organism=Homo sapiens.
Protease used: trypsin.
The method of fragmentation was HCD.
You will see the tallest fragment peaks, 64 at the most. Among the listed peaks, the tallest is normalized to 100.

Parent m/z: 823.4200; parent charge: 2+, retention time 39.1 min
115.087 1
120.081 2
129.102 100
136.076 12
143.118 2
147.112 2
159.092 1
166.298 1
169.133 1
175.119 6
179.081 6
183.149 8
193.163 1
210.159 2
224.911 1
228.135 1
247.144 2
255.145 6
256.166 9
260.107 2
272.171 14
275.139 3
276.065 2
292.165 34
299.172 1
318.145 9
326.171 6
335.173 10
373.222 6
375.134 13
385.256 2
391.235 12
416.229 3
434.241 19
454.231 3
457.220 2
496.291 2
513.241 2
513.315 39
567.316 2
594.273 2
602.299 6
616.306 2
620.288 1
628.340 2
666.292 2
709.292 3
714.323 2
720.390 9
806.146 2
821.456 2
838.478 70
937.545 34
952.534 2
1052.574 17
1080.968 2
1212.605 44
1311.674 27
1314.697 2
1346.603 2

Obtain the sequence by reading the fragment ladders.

Precursor m/z 823.4200, charge 2+, neutral mass 1644.825 Da.

From a start of water plus a proton (19.018), the y ions read from the C-terminal end:
y1 175.119: +156.101 = R
y2 272.171: +97.052 = P
y3 385.256: +113.085 = L/I
y4 513.315: +128.059 = Q
y5 628.340: +115.025 = D
y7 838.478: +210.138 = possibly L/I + P
y8 937.545: +99.067 = V
y9 1052.574: +115.029 = D
y10 1212.605: +160.031 = C(+57.02)
y11 1311.674: +99.069 = V
Delta (MH+ - last y): 334.16 = a gap of unknown composition

b series, read from the N-terminus, beginning at a proton (1.007):
b ion 335.173: +334.166 = a gap of unknown composition
b ion 434.241: +99.068 = V
b ion 594.273: +160.032 = C(+57.02)
b ion 709.292: +115.019 = D

These steps get as far as [334.166 Da]VC(cam)DV[210.138 Da]DQLPR, leaving the gaps open. L is written for L/I.

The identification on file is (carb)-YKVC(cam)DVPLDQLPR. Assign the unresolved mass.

334.166: (carb)-YK, 334.164 by calculation
210.138: PL, 210.137 by calculation
The peptide's calculated mass is 1644.829 Da.

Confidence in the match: 99%
Labelled peaks: 175.119: y1 | 272.171: y2 | 385.256: y3 | 513.315: y4 | 628.340: y5 | 838.478: y7 | 937.545: y8 | 1052.574: y9 | 1212.605: y10 | 1311.674: y11 | 720.390: y12^2 | 335.173: b2 | 434.241: b3 | 594.273: b4 | 709.292: b5 | 255.145: y2-NH3 | 496.291: y4-NH3 | 821.456: y7-NH3 | 318.145: b2-NH3 | 416.229: b3-H2O | 179.081: a1 | 260.107: internal VC(cam) | 276.065: internal C(cam)D | 326.171: internal PLD | 375.134: internal VC(cam)D | 454.231: internal PLDQ | 567.316: internal PLDQL | 136.076: immonium Y